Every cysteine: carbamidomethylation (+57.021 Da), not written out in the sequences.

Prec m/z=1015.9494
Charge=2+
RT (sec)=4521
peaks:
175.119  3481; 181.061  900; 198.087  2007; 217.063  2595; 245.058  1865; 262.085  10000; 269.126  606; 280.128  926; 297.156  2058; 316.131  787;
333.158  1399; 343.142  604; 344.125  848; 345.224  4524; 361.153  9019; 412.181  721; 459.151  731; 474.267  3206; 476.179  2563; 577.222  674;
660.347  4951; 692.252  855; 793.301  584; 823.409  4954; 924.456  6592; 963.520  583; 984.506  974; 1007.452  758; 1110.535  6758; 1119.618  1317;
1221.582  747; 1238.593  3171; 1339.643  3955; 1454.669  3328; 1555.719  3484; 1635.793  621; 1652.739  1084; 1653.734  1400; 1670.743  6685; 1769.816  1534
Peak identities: 175.119 y(1), 345.224 y(3), 474.267 y(4), 660.347 y(5), 823.409 y(6), 924.456 y(7), 1110.535 y(8), 1238.593 y(9), 1339.643 y(10), 1454.669 y(11), 1555.719 y(12), 1670.743 y(13), 1769.816 y(14), 262.085 b(2), 361.153 b(3), 476.179 b(4), 577.222 b(5), 692.252 b(6), 793.301 b(7), 1652.739 y(13)-H2O, 198.087 b(2)-CH4SO, 245.058 b(2)-NH3, 297.156 b(3)-CH4SO, 343.142 b(3)-H2O, 344.125 b(3)-NH3, 412.181 b(4)-CH4SO, 459.151 b(4)-NH3, 333.158 a(3), 316.131 internal WE, 1653.734 y(13)-H2O 13C
Plausible peptides: {"M[+15.9949]NVDTDTQWTYWEGIR": "99%"}
Modifications: oxidation on M1; Elemental formula: C89H127N23O30S; Calculated mass: 2029.8840 Da; Precursor mass error: +0.1 ppm; Explained intensity: 90%; Backbone bonds with an ion: 13 of 15; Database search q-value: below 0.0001; Protein: fructose-bisphosphate aldolase (Esi_0138_0072, D7FJY2); Location: 243-258; Species: Ectocarpus siliculosus

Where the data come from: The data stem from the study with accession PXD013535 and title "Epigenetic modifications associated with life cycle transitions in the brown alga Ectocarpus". The sample derives from Ectocarpus siliculosus. Sample conditions: strain: Ec32; material: histones from isolated nuclei; extract: acid-extracted histones, SDS-PAGE gel band, protease digest. The sample was digested using trypsin. Tandem mass spectra were obtained on Q Exactive HF-X by means of HCD fragmentation.